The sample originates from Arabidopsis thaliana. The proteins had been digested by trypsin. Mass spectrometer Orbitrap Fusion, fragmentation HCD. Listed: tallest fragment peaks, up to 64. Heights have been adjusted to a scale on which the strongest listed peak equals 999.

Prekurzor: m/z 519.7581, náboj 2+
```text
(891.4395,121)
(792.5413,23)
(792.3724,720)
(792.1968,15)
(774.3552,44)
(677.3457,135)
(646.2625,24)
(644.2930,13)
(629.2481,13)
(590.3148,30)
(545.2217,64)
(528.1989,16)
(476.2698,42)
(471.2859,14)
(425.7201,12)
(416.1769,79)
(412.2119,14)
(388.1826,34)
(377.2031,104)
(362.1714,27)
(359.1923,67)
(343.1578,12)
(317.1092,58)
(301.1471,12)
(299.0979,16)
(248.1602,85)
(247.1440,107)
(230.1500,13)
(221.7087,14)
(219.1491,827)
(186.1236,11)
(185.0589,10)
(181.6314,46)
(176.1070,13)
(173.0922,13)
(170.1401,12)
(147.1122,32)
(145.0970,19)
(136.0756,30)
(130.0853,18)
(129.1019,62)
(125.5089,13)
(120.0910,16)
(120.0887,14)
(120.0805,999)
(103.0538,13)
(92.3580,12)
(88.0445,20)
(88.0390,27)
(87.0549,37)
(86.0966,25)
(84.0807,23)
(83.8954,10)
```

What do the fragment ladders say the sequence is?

The precursor appears at m/z 519.7581 with charge 2+; its neutral mass is 1037.502 Da.

y-ion series, C-terminus onward, starting at 19.018 (water plus a proton):
y1 147.1122: +128.0944 = K
y2 248.1602: +101.0480 = T
y3 377.2031: +129.0429 = E
y4 476.2698: +99.0667 = V
y5 590.3148: +114.0450 = N
y6 677.3457: +87.0309 = S
y7 792.3724: +115.0267 = D
y8 891.4395: +99.0671 = V
Last y ion to whole peptide (MH+): 147.07 = F

b ladder, starting at 1.007 for a proton, read from the N-terminus:
b2 247.1440: +246.1367 = perhaps F + V (order unknown)
b3 362.1714: +115.0274 = D

The peptide assignment is FVDSNVETK, for which the calculated mass is 1037.503 Da.

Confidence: almost certain
Peak assignments: imm. K-NH3 = 84.08, imm. N = 87.05, imm. D = 88.04, imm. F = 120.08, y1-H2O = 129.10, y1-NH3 = 130.09, y1 = 147.11, a2 = 219.15, y2-H2O = 230.15, b2 = 247.14, y2 = 248.16, int(DSN-H2O) = 299.10, int(DSN) = 317.11, int(NVE) = 343.16, y3-H2O = 359.19, b3 = 362.17, y3 = 377.20, int(VDSN) = 416.18, y4 = 476.27, y5 = 590.31, y6 = 677.35, y7-H2O = 774.36, y7 = 792.37, y8 = 891.44